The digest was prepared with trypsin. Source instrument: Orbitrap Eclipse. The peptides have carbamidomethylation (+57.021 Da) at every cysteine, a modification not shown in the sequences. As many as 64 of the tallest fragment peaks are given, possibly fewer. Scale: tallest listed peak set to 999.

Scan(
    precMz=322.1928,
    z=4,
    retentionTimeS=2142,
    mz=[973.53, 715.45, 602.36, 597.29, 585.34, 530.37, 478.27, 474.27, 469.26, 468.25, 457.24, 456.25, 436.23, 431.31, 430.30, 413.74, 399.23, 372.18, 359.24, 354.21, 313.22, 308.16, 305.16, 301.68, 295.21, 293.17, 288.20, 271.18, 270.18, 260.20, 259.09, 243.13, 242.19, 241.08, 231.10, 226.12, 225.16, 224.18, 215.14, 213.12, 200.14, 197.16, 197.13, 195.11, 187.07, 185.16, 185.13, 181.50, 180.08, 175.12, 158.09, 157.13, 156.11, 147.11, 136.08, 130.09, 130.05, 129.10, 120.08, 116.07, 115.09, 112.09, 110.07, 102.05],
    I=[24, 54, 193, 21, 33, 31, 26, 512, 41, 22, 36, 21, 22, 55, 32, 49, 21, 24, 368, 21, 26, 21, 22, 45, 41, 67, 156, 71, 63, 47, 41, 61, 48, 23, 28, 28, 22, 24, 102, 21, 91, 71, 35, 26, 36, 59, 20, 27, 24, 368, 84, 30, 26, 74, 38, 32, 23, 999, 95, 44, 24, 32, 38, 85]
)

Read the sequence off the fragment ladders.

The 4+ precursor at m/z 322.1928 corresponds to a neutral mass of 1284.742 Da.

y-ion ladder, read starting at the C-terminus, from H2O plus a proton (19.018):
y1 175.12: +156.10 = R
y2 288.20: +113.08 = L/I
y3 359.24: +71.04 = A
y4 474.27: +115.03 = D
y5 602.36: +128.09 = K
y6 715.45: +113.09 = L/I
y8 973.53: +258.08 = a gap consistent with E + E
Mass difference, last y ion to MH+: 312.22 = a gap consistent with R + R

From the N-terminus, the b series, with one proton (1.007) as its origin:
b2 200.14: +199.13 = perhaps A + K (order unknown)
b3 313.22: +113.08 = L/I

Sequence with mass gaps: <gap 199.13>L<gap 258.08>LKDALR. L is written for L/I.

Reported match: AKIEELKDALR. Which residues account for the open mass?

AK weighs 199.132, for the gap of 199.13.
EE weighs 258.085, for the gap of 258.08.
The whole peptide comes to 1284.740 Da, against 1284.742 measured.

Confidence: near certain
Peak identities: 175.12: y1 | 288.20: y2 | 359.24: y3 | 474.27: y4 | 602.36: y5 | 301.68: y5++ | 715.45: y6 | 973.53: y8 | 200.14: b2 | 313.22: b3 | 158.09: y1-NH3 | 271.18: y2-NH3 | 456.25: y4-H2O | 457.24: y4-NH3 | 585.34: y5-NH3 | 293.17: y5-NH3++ | 413.74: y7-H2O++ | 478.27: y8-H2O++ | 295.21: b3-H2O | 213.12: b4-NH3++ | 157.13: int. AL-CO | 185.13: int. AL | 187.07: int. DA | 215.14: int. IE-CO | 231.10: int. EE-CO | 241.08: int. EE-H2O | 242.19: int. KI | 243.13: int. IE | 259.09: int. EE | 372.18: int. IEE | 102.05: imm(E) | 112.09: imm(R-NH3)